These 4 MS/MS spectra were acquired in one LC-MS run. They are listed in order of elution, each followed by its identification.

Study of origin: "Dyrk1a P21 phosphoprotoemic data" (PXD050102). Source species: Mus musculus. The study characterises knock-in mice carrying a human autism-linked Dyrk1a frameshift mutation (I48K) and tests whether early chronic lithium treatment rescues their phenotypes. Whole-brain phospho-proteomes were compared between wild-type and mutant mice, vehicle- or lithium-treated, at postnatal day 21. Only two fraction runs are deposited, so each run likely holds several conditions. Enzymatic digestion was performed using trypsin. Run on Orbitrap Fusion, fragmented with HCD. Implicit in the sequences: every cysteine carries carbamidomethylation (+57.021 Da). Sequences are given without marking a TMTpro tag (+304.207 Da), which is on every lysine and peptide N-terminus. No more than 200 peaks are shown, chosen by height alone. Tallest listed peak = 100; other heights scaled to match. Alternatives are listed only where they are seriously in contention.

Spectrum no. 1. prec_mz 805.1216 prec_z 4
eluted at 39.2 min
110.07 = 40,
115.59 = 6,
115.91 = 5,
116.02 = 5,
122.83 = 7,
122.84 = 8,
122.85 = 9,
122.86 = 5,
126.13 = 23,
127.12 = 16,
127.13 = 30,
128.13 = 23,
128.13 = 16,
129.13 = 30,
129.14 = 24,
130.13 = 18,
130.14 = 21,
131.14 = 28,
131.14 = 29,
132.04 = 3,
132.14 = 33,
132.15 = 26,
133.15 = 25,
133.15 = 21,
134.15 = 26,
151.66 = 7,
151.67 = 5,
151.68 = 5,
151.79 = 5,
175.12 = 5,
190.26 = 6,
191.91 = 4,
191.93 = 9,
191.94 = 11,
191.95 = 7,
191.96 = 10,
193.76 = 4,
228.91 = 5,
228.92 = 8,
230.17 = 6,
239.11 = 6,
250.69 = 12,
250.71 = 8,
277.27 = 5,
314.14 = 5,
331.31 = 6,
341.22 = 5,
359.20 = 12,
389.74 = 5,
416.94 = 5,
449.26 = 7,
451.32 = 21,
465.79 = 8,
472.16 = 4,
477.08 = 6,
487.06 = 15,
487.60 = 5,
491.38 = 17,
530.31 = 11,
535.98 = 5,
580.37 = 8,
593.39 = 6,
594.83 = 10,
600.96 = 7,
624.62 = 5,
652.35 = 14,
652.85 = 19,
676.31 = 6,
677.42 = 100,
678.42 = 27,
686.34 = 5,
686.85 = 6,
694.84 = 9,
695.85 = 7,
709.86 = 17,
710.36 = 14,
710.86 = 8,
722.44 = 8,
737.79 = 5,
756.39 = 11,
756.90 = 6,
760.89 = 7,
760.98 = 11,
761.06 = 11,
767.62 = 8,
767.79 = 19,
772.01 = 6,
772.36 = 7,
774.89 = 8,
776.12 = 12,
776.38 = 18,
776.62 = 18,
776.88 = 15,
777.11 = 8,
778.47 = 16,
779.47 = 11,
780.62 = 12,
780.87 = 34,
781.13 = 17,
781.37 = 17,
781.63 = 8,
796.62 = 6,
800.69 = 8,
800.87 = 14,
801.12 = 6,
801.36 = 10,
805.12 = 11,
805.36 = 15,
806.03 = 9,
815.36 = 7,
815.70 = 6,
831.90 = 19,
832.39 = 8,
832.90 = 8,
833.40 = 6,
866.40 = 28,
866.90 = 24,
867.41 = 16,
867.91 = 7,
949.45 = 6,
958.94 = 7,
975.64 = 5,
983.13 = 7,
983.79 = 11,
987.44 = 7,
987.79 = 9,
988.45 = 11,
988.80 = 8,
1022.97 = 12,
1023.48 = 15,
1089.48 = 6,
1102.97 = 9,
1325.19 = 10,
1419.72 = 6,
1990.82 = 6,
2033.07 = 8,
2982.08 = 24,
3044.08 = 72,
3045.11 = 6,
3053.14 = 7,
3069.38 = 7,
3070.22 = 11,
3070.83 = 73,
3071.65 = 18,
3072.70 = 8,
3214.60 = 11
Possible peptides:
- RPSTAIEEDDEDS(+79.97)PSECHTPEK [98%]
Molecular formula: C117[13C]14H208N31[15N]4O54PS; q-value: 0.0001; Protein: Apoptosis-resistant E3 ubiquitin protein ligase 1 (Arel1, Q8CHG5); Taxon: Mus musculus; Measured neutral mass: 3216.457 Da
Fragment annotation: 110.07 [imm(H)], 126.13 [tag reporter], 127.12 [tag reporter], 127.13 [tag reporter], 128.13 [tag reporter], 128.13 [tag reporter], 129.13 [tag reporter], 129.14 [tag reporter], 130.13 [tag reporter], 130.14 [tag reporter], 131.14 [tag reporter], 131.14 [tag reporter], 132.14 [tag reporter], 132.15 [tag reporter], 133.15 [tag reporter], 133.15 [tag reporter], 134.15 [tag reporter], 314.14 [int PSE], 389.74 [y(4) 2+], 449.26 [y(5)-H2O 2+], 451.32 [y(1)], 465.79 [b(6) 2+], 530.31 [b(7) 2+], 580.37 [y(2)], 594.83 [b(8) 2+], 652.35 [b(9) 2+], 652.85 [b(9) 2+ M+1], 677.42 [y(3)], 678.42 [y(3) M+1], 694.84 [y(9) 2+], 709.86 [b(10) 2+], 710.36 [b(10) 2+ M+1], 710.86 [b(10) 2+ M+2], 778.47 [y(4)], 779.47 [y(4) M+1], 780.62 [precursor-H3PO4 4+], 780.87 [precursor-H3PO4 4+ M+1], 781.13 [precursor-H3PO4 4+ M+2], 800.87 [precursor-NH3 4+], 801.12 [precursor-NH3 4+ M+1], 801.36 [precursor-NH3 4+ M+2], 805.12 [precursor 4+], 831.90 [b(12) 2+], 832.39 [b(12) 2+ M+1], 832.90 [b(12) 2+ M+2], 833.40 [b(12) 2+ M+3], 866.40 [b(13)-H3PO4 2+], 866.90 [b(13)-H3PO4 2+ M+1], 867.41 [b(13)-H3PO4 2+ M+2], 867.91 [b(13)-H3PO4 2+ M+3], 1022.97 [b(16)-H3PO4 2+], 1023.48 [b(16)-H3PO4 2+ M+1]

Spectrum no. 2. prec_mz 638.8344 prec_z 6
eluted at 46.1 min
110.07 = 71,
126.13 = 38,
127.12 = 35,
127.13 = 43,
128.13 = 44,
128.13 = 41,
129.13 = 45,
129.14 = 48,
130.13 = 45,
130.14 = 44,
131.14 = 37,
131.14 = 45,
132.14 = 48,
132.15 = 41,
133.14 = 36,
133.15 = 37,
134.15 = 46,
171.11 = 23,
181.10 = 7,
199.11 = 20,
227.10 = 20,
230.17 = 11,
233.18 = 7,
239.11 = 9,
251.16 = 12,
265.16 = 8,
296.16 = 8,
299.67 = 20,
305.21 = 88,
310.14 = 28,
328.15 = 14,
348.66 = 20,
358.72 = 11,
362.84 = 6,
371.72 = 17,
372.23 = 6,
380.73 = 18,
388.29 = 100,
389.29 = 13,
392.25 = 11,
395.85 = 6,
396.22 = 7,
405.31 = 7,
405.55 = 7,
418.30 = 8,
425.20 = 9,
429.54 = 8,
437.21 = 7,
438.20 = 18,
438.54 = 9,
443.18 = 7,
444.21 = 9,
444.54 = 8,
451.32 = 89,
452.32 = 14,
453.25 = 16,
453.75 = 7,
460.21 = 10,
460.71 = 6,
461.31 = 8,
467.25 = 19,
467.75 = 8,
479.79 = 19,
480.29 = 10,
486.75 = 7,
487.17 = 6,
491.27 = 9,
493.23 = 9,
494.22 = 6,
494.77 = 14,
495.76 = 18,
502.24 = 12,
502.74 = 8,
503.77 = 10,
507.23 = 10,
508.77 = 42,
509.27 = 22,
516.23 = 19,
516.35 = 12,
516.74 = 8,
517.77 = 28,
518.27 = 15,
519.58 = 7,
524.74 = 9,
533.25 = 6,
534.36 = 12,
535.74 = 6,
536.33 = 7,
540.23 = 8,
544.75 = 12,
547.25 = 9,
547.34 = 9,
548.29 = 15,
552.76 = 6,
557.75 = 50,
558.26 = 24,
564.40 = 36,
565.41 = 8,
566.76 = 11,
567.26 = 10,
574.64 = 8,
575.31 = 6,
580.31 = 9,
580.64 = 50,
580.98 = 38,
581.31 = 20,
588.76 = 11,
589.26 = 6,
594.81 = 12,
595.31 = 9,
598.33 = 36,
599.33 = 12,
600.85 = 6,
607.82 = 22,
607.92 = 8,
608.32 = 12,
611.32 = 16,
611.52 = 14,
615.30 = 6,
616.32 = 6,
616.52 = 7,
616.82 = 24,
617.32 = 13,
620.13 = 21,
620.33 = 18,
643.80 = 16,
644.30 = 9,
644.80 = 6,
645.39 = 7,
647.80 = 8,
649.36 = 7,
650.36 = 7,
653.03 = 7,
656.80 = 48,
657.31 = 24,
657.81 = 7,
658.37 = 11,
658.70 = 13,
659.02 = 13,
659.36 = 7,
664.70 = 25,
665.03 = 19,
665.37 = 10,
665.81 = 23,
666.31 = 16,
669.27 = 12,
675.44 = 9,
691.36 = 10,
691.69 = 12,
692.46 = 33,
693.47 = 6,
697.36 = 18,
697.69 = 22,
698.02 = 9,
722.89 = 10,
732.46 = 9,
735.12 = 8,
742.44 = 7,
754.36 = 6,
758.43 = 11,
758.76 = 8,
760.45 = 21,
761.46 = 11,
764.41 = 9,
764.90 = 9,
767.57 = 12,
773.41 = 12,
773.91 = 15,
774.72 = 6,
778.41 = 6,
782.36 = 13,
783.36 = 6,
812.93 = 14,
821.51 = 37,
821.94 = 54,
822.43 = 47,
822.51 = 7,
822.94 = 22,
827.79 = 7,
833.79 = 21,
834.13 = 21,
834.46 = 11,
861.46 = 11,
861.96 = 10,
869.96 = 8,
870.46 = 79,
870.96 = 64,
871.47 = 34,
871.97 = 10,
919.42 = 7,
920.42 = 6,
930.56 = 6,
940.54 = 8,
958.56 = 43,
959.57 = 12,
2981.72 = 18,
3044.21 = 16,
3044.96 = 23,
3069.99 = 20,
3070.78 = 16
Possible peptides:
- SHS(+79.97)PTHTPTPETKPPTEDELHQQIK [90%]
Molecular formula: C146[13C]21H267N38[15N]6O55P; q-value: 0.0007; Protein: Regulator of G-protein signaling 7 (Rgs7, O54829); Taxon: Mus musculus; Measured neutral mass: 3826.963 Da
Fragment annotation: 110.07 [imm(H)], 126.13 [tag reporter], 127.12 [tag reporter], 127.13 [tag reporter], 128.13 [tag reporter], 128.13 [tag reporter], 129.13 [tag reporter], 129.14 [tag reporter], 130.13 [tag reporter], 130.14 [tag reporter], 131.14 [tag reporter], 131.14 [tag reporter], 132.14 [tag reporter], 132.15 [tag reporter], 133.14 [tag reporter], 133.15 [tag reporter], 134.15 [tag reporter], 265.16 [b(2) 2+], 296.16 [int PTP], 299.67 [b(3)-H3PO4 2+], 305.21 [tag ion], 310.14 [int TPE-H2O], 328.15 [int TPE], 348.66 [b(3) 2+], 392.25 [b(1)], 425.20 [int PTPE], 437.21 [int PTHT], 443.18 [int PTED], 444.21 [b(9) 3+], 444.54 [b(9) 3+ M+1], 451.32 [y(1)], 452.32 [y(1) M+1], 467.25 [b(6)-H3PO4 2+], 467.75 [b(6)-H3PO4 2+ M+1], 507.23 [b(6)-H2O 2+], 516.23 [b(6) 2+], 516.74 [b(6) 2+ M+1], 517.77 [b(7)-H3PO4 2+], 518.27 [b(7)-H3PO4 2+ M+1], 519.58 [b(11) 3+], 540.23 [int PPTED], 557.75 [b(7)-H2O 2+], 558.26 [b(7)-H2O 2+ M+1], 564.40 [y(2)], 565.41 [y(2) M+1], 566.76 [b(7) 2+], 567.26 [b(7) 2+ M+1], 580.31 [y(12) 3+], 598.33 [b(3)-H3PO4], 599.33 [b(3)-H3PO4 M+1], 616.82 [b(9)-H3PO4 2+], 617.32 [b(9)-H3PO4 2+ M+1], 656.80 [b(9)-H2O 2+], 657.31 [b(9)-H2O 2+ M+1], 657.81 [b(9)-H2O 2+ M+2], 665.81 [b(9) 2+], 666.31 [b(9) 2+ M+1], 669.27 [int PPTEDE], 675.44 [y(3)-NH3], 692.46 [y(3)], 693.47 [y(3) M+1], 697.36 [b(13) 3+], 697.69 [b(13) 3+ M+1], 698.02 [b(13) 3+ M+2], 760.45 [int PETK], 761.46 [int PETK M+1], 764.41 [y(10)-NH3 2+], 764.90 [y(10)-NH3 2+ M+1], 812.93 [y(11)-NH3 2+], 861.46 [y(12)-NH3 2+], 861.96 [y(12)-NH3 2+ M+1], 869.96 [y(12) 2+]

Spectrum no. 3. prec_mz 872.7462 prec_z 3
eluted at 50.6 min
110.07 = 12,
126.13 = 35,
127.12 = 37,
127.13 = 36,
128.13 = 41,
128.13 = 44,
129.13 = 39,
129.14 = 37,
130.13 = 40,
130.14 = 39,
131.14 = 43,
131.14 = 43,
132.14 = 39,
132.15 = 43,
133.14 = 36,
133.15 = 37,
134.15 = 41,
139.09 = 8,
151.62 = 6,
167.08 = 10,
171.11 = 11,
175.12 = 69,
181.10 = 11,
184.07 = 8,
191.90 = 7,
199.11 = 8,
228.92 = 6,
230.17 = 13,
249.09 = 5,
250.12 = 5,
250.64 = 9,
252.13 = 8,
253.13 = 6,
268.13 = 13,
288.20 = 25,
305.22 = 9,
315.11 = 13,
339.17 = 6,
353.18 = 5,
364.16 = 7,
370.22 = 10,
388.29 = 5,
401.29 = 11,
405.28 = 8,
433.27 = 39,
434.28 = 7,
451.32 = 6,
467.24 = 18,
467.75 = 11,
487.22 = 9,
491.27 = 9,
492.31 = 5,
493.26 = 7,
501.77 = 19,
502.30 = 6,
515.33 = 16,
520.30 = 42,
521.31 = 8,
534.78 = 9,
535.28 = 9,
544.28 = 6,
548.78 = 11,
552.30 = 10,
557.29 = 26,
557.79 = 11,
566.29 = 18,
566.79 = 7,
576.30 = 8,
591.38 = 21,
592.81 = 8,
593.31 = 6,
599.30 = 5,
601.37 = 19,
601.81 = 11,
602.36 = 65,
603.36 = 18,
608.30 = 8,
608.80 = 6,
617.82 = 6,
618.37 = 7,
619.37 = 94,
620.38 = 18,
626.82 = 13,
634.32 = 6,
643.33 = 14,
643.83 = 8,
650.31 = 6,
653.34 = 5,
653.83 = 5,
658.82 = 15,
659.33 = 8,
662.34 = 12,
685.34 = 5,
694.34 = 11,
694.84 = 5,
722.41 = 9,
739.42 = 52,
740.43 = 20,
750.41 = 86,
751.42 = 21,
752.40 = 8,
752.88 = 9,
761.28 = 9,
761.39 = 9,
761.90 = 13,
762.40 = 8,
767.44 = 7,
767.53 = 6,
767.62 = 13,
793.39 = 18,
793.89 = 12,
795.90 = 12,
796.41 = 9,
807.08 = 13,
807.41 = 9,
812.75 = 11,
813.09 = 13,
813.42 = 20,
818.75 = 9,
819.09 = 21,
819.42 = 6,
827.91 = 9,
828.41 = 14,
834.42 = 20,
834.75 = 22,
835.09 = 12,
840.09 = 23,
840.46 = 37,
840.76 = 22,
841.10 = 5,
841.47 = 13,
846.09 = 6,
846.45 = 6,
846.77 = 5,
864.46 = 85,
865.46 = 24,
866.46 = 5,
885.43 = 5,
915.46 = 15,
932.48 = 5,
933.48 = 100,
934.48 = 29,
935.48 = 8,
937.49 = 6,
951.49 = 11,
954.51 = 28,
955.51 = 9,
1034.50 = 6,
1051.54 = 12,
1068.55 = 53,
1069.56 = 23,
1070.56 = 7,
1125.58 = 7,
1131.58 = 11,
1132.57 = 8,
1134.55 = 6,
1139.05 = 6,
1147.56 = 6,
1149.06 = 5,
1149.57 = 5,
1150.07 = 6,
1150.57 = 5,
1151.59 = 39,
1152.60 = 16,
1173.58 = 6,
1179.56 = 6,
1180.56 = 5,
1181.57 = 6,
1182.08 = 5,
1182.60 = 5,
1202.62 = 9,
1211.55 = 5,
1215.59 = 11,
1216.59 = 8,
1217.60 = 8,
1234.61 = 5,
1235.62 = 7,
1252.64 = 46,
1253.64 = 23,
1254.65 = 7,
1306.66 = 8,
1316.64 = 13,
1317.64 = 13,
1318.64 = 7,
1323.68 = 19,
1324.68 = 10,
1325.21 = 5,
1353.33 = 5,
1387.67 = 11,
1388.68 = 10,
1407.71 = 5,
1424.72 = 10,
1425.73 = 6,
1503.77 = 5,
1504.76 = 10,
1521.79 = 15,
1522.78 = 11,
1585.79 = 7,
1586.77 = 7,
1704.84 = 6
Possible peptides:
- QSVMNS(+79.97)PTATM(+15.99)NNTHSNILR [99%]
Molecular formula: C97[13C]7H176N31[15N]2O39PS2; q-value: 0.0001; Protein: Glutamate receptor ionotropic, NMDA 2B (Grin2b, Q01097); Taxon: Mus musculus; Measured neutral mass: 2615.217 Da
Fragment annotation: 110.07 [imm(H)], 126.13 [tag reporter], 127.12 [tag reporter], 127.13 [tag reporter], 128.13 [tag reporter], 128.13 [tag reporter], 129.13 [tag reporter], 129.14 [tag reporter], 130.13 [tag reporter], 130.14 [tag reporter], 131.14 [tag reporter], 131.14 [tag reporter], 132.14 [tag reporter], 132.15 [tag reporter], 133.14 [tag reporter], 133.15 [tag reporter], 134.15 [tag reporter], 171.11 [int PT-CO], 175.12 [y(1)], 181.10 [int PT-H2O], 199.11 [int PT], 249.09 [int TM(+15.99)], 288.20 [y(2)], 305.22 [tag ion], 370.22 [y(6) 2+], 401.29 [y(3)], 405.28 [a(1)], 433.27 [b(1)], 434.28 [b(1) M+1], 492.31 [a(2)], 502.30 [b(2)-H2O], 515.33 [y(4)], 520.30 [b(2)], 521.31 [b(2) M+1], 534.78 [y(9) 2+], 535.28 [y(9) 2+ M+1], 576.30 [y(10)-CH4SO 2+], 591.38 [a(3)], 599.30 [y(10)-H2O 2+], 601.37 [b(3)-H2O], 602.36 [y(5)], 603.36 [y(5) M+1], 608.30 [y(10) 2+], 608.80 [y(10) 2+ M+1], 619.37 [b(3)], 620.38 [b(3) M+1], 626.82 [y(11)-CH4SO 2+], 650.31 [y(11)-NH3 2+], 658.82 [y(11) 2+], 659.33 [y(11) 2+ M+1], 662.34 [y(12)-CH4SO 2+], 685.34 [y(12)-H2O 2+], 694.34 [y(12) 2+], 694.84 [y(12) 2+ M+1], 739.42 [y(6)], 740.43 [y(6) M+1], 750.41 [b(4)], 751.42 [b(4) M+1], 761.39 [y(14)-CH4SO 2+], 761.90 [y(14)-CH4SO 2+ M+1], 762.40 [y(14)-CH4SO 2+ M+2], 793.39 [y(14) 2+], 793.89 [y(14) 2+ M+1], 827.91 [y(15)-H3PO4 2+], 828.41 [y(15)-H3PO4 2+ M+1], 840.09 [precursor-H3PO4 3+], 846.45 [b(5)-H2O], 864.46 [b(5)], 865.46 [b(5) M+1], 866.46 [b(5) M+2], 933.48 [b(6)-H3PO4], 934.48 [b(6)-H3PO4 M+1], 935.48 [b(6)-H3PO4 M+2], 937.49 [y(8)-NH3], 954.51 [y(8)], 955.51 [y(8) M+1], 1051.54 [y(9)-NH3], 1068.55 [y(9)], 1069.56 [y(9) M+1], 1070.56 [y(9) M+2], 1131.58 [b(8)-H3PO4], 1151.59 [y(10)-CH4SO], 1152.60 [y(10)-CH4SO M+1], 1202.62 [b(9)-H3PO4], 1211.55 [b(8)-H2O], 1215.59 [y(10)], 1216.59 [y(10) M+1], 1217.60 [y(10) M+2], 1252.64 [y(11)-CH4SO], 1253.64 [y(11)-CH4SO M+1], 1254.65 [y(11)-CH4SO M+2], 1316.64 [y(11)], 1317.64 [y(11) M+1], 1318.64 [y(11) M+2], 1323.68 [y(12)-CH4SO], 1324.68 [y(12)-CH4SO M+1], 1387.67 [y(12)], 1388.68 [y(12) M+1], 1424.72 [y(13)-CH4SO], 1425.73 [y(13)-CH4SO M+1], 1521.79 [y(14)-CH4SO], 1522.78 [y(14)-CH4SO M+1], 1585.79 [y(14)]

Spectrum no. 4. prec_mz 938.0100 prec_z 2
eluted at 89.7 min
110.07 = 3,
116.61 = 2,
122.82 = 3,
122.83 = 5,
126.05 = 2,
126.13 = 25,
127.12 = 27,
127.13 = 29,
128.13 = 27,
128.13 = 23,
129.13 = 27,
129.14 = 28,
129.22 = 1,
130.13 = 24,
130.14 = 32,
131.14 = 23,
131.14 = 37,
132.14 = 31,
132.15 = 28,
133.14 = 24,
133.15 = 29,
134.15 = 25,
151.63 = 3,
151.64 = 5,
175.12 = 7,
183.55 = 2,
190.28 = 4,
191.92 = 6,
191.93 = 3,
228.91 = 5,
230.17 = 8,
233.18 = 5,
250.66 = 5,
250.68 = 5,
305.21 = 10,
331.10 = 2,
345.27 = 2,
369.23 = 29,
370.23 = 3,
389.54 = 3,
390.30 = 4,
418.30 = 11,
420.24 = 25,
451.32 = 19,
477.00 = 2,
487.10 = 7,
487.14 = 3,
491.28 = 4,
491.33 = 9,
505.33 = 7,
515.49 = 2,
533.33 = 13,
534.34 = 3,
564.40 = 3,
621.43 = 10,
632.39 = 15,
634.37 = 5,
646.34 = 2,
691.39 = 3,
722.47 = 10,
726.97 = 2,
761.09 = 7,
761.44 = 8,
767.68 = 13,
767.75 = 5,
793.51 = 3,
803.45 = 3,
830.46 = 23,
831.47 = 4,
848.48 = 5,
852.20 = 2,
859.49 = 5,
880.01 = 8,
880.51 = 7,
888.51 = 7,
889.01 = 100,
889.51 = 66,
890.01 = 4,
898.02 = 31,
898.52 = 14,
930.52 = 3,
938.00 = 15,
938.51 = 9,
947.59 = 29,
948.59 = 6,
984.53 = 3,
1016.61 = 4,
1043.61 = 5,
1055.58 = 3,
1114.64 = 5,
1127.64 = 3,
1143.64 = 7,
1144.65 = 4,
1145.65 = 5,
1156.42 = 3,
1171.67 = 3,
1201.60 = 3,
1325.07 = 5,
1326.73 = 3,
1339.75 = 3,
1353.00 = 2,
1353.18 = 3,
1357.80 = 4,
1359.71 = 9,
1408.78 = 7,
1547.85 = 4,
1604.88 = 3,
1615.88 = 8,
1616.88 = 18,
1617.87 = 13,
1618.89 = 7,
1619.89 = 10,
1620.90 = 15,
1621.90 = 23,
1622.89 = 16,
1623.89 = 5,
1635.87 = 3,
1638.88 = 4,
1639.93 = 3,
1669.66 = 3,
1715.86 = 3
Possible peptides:
- DIVES(+79.97)PGATGLK [99%]
Molecular formula: C67[13C]14H138N15[15N]4O28P; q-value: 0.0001; Protein: Transmembrane protein 130 (Tmem130, Q6NXM3); Taxon: Mus musculus; Measured neutral mass: 1874.005 Da
Fragment annotation: 126.13 [tag reporter], 127.12 [tag reporter], 127.13 [tag reporter], 128.13 [tag reporter], 128.13 [tag reporter], 129.13 [tag reporter], 129.14 [tag reporter], 130.13 [tag reporter], 130.14 [tag reporter], 131.14 [tag reporter], 131.14 [tag reporter], 132.14 [tag reporter], 132.15 [tag reporter], 133.14 [tag reporter], 133.15 [tag reporter], 134.15 [tag reporter], 305.21 [tag ion], 420.24 [b(1)], 451.32 [y(1)], 505.33 [a(2)], 533.33 [b(2)], 564.40 [y(2)], 621.43 [y(3)], 632.39 [b(3)], 722.47 [y(4)], 761.44 [b(4)], 793.51 [y(5)], 830.46 [b(5)-H3PO4], 947.59 [y(7)], 948.59 [y(7) M+1], 984.53 [b(7)-H3PO4], 1016.61 [y(8)-H3PO4], 1055.58 [b(8)-H3PO4], 1145.65 [y(9)-H3PO4], 1326.73 [b(11)-H3PO4], 1357.80 [y(11)-H3PO4]